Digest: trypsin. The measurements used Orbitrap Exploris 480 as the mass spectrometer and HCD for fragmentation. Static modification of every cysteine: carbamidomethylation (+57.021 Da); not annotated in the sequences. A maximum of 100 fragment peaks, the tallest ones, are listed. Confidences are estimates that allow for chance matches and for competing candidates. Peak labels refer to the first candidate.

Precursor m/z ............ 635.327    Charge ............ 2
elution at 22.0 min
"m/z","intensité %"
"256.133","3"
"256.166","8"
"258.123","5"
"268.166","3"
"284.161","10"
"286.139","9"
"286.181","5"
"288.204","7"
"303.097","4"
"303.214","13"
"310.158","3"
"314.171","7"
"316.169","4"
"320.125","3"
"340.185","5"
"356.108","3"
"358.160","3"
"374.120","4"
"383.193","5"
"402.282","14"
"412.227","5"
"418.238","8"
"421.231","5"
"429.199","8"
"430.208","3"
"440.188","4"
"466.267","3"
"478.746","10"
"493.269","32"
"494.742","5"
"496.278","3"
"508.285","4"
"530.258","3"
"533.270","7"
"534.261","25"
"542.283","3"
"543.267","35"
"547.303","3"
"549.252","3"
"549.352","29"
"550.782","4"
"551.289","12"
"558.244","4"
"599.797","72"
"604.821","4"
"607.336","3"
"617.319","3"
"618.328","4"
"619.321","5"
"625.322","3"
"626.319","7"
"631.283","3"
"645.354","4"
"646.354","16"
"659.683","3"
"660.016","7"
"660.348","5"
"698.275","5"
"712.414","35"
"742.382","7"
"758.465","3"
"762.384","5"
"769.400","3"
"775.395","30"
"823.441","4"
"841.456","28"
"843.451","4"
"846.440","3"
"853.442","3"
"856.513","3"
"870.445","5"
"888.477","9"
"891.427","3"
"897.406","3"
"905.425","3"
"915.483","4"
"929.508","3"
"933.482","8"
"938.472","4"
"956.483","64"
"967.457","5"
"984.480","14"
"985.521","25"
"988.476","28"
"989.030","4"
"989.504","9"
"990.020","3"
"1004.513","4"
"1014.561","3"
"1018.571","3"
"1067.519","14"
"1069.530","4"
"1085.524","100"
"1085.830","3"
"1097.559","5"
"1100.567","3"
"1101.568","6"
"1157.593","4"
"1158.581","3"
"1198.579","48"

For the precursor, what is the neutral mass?
With 1.00728 as the proton mass, (m/z − 1.00728) × 2 = 1268.639 Da.

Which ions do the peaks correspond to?
- 303.214: y2
- 402.282: y3
- 549.352: y4
- 712.414: y5
- 841.456: y6
- 421.231: y6^2
- 956.483: y7
- 478.746: y7^2
- 1085.524: y8
- 543.267: y8^2
- 314.171: b3
- 429.199: b4
- 558.244: b5
- 823.441: y6-H2O
- 412.227: y6-H2O^2
- 938.472: y7-H2O
- 1067.519: y8-H2O
- 534.261: y8-H2O^2
- 626.319: parent-H2O^2
- 356.108: int EDE-H2O
- 358.160: int LED
- 374.120: int EDE

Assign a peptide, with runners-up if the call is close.
ALEDEYFVKR (99%)

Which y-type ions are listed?
y2, y3, y4, y5, y6, y7 and y8.

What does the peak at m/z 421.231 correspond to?
The ion y6^2 accounts for m/z 421.231: the last 6 residues (EYFVKR), charge 2+.